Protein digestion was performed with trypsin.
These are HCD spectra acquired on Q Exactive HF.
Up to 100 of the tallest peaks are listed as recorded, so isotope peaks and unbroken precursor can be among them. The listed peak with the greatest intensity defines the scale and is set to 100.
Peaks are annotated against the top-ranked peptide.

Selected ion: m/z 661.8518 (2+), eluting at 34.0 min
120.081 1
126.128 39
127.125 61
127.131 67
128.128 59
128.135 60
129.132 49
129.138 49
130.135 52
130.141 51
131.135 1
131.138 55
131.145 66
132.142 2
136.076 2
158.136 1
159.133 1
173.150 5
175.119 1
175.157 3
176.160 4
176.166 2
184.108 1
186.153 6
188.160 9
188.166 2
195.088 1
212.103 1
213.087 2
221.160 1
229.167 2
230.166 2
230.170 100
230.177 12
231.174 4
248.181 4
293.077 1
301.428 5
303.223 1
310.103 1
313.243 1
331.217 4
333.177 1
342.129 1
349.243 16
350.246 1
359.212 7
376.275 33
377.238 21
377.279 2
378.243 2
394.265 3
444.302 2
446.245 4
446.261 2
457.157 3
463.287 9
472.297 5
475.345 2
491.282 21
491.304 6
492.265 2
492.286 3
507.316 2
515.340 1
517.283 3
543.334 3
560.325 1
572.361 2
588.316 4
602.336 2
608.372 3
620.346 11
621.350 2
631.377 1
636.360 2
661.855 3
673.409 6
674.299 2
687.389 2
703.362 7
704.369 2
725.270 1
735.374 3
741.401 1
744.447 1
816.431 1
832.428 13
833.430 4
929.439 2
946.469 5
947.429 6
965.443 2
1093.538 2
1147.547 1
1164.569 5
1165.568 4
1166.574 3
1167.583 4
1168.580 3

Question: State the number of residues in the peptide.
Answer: Residues: 7.

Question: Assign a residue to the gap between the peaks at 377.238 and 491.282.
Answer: That is a gap of 114.044, so it matches asparagine (N) (residue mass 114.043).

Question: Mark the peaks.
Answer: y1 = 376.275, y2 = 491.304, y3 = 620.346, y4 = 735.374, y5 = 832.428, y6 = 946.469, b1 = 377.238, b2 = 491.282, b4 = 703.362, b6 = 947.429, y3-H2O = 602.336, y6-NH3 = 929.439, a1 = 349.243, a2 = 463.287, precursor^2 = 661.855, int PDE = 342.129, int PDED = 457.157, F immonium = 120.081, cleaved tag = 230.170, reporter = 126.128, reporter = 127.125, reporter = 127.131, reporter = 128.128, reporter = 128.135, reporter = 129.132, reporter = 129.138, reporter = 130.135, reporter = 130.141, reporter = 131.135, reporter = 131.138, reporter = 131.145, reporter isotope = 132.142, cleaved tag isotope = 231.174, a1 isotope = 350.246, y1 isotope = 377.279, b1 isotope = 378.243, b2 isotope = 492.286, y3 isotope = 621.350, b4 isotope = 704.369, y5 isotope = 833.430

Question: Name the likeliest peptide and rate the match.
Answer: [TMT6plex]-FNPDEDK[TMT6plex]
Assignment confidence: high, 99%
Other candidates: none

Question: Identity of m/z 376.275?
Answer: m/z 376.275 is identified as y1, representing the last residue (K), charge 1+.